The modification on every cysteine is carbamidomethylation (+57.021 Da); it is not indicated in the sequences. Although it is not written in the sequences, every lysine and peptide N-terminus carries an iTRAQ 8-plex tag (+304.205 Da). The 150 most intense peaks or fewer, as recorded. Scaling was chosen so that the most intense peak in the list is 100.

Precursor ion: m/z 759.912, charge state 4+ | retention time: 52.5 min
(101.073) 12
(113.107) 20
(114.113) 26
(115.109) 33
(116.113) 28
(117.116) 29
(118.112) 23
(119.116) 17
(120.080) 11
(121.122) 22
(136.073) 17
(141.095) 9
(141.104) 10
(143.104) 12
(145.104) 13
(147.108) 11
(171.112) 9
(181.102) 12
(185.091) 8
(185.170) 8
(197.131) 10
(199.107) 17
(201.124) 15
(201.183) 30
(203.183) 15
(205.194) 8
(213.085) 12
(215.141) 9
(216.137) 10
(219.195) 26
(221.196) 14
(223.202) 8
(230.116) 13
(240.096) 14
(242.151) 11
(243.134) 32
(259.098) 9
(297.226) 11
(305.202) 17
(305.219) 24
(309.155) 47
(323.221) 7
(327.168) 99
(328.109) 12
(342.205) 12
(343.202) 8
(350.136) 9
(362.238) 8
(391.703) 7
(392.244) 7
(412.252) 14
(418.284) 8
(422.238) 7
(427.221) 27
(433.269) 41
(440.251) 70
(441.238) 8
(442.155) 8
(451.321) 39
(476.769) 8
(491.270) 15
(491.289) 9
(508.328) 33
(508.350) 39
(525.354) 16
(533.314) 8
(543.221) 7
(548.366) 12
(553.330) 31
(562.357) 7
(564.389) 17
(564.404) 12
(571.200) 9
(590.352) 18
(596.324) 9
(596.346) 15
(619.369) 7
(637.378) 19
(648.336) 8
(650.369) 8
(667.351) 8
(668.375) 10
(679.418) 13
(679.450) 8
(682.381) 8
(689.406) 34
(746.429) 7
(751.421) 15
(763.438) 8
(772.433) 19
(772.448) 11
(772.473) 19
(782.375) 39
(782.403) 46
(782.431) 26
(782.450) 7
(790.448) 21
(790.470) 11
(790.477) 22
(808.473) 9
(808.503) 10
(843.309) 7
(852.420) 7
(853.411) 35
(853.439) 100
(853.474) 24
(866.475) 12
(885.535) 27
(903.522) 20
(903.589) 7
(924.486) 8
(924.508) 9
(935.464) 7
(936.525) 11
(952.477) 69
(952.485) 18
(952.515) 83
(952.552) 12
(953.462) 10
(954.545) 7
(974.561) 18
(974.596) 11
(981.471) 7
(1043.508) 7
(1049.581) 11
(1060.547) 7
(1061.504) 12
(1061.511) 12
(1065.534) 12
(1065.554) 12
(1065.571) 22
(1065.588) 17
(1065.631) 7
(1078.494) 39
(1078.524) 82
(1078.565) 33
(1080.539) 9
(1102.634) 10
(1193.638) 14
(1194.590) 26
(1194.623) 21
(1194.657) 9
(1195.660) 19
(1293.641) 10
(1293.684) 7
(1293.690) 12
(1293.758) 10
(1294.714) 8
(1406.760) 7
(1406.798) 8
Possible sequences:
* QYADAVIEVLPTQLIPDDNEGK 99%
Molecular formula: C121[13C]14H218N32[15N]2O44 | Monoisotopic mass: 3035.6277 Da | Bonds covered: 15 of 21 | Source protein: Phosphoribulokinase (Ahy_Scaffold1g107368, A0A444WVJ5) | Observed mass: 3035.619 Da
Assignments: 853.44 = b5, 952.52 = b6, 1078.52 = y7, 440.25 = int. LPTQ, 782.40 = b4, 433.27 = b1, 451.32 = y1, 115.11 = reporter, 508.33 = y2, 553.33 = int. PTQLI, 117.12 = reporter, 116.11 = reporter, 114.11 = reporter, 118.11 = reporter, 121.12 = reporter, 1194.62 = b8, 113.11 = reporter, 637.38 = y3, 1065.59 = b7, 119.12 = reporter, 136.07 = imm. Y, 751.42 = y4, 1293.69 = b9, 328.11 = int. PDD, 1061.50 = y7-NH3, 924.51 = a6, 596.32 = b2, 571.20 = int. PDDNE, 350.14 = int. YAD, 442.16 = int. PDDN, 619.37 = y3-H2O, 935.46 = b6-NH3, 981.47 = y6, 1406.76 = b10, 1293.68 = y21-H2O^2

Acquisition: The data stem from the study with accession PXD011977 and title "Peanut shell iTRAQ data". Source species: Arachis hypogaea. Recorded for this sample: run type: fraction series; material: shell; extract: high-pH reversed-phase peptide fraction; itraq channels: mixed treatment conditions. The protein sample was treated with trypsin for digestion. The spectra were recorded on TripleTOF 5600.